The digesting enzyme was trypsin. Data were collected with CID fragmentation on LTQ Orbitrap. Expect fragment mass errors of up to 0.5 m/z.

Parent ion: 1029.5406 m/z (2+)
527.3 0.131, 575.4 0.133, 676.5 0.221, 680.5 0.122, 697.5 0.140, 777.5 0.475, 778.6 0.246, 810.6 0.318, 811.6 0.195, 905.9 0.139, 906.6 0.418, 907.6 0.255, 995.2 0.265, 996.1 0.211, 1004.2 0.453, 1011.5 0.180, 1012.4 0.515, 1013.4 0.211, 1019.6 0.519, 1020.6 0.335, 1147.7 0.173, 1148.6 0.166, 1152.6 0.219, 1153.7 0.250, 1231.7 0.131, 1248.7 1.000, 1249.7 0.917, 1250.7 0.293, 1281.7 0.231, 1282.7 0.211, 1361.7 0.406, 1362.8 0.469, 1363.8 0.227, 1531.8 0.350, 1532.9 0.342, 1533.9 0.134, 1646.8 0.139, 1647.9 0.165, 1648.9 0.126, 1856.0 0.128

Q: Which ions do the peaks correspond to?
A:
y(5) 575.4
y(6) 676.5
y(7) 777.5
y(8) 906.6
y(9) 1019.6
y(10) 1147.7
y(11) 1248.7
y(12) 1361.7
y(14) 1531.8
y(15) 1646.8
b(5) 527.3
b(7) 697.5
b(8) 810.6
b(11) 1152.6
b(12) 1281.7
y(11)-17 1231.7
b(7)-17 680.5
y(7)+i 778.6
b(8)+i 811.6
y(8)+i 907.6
y(11)+i 1249.7
b(12)+i 1282.7
y(14)+i 1532.9
y(15)+i 1647.9

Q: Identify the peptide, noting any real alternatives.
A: IGQIDGLITQLETTQQDGK
Conf.: 99%

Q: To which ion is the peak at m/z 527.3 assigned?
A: m/z 527.3 is b(5): the first 5 residues (IGQID), charge 1+.